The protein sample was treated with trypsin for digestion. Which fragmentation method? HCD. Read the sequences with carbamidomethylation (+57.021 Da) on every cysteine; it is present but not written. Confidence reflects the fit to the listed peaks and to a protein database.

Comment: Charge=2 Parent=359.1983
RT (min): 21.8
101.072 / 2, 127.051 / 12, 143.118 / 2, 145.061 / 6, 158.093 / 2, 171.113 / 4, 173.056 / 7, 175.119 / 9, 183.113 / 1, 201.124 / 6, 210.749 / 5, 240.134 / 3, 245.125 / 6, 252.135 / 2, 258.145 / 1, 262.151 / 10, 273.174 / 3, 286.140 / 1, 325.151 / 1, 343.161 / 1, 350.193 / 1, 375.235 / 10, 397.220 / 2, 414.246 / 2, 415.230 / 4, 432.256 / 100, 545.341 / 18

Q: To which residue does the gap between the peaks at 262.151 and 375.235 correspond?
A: The gap is 113.084, which matches leucine or isoleucine (L/I), residue mass 113.084.

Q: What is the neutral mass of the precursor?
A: 716.382 Da, the result of (m/z minus 1.00728) times 2.

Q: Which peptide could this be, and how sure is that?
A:
#1 GDIGLSR (confidence 98%)

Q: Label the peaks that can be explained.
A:
432.256,y(4)
545.341,y(5)
262.151,y(2)
375.235,y(3)
175.119,y(1)
173.056,b(2)
201.124,LS internal
145.061,a(2)
245.125,y(2)-NH3
171.113,IG internal
415.230,y(4)-NH3
273.174,y(5) 2+
414.246,y(4)-H2O
158.093,y(1)-NH3
143.118,IG-CO internal
258.145,a(3)
325.151,b(4)-H2O
350.193,parent-H2O 2+
343.161,b(4)
286.140,b(3)
183.113,LS-H2O internal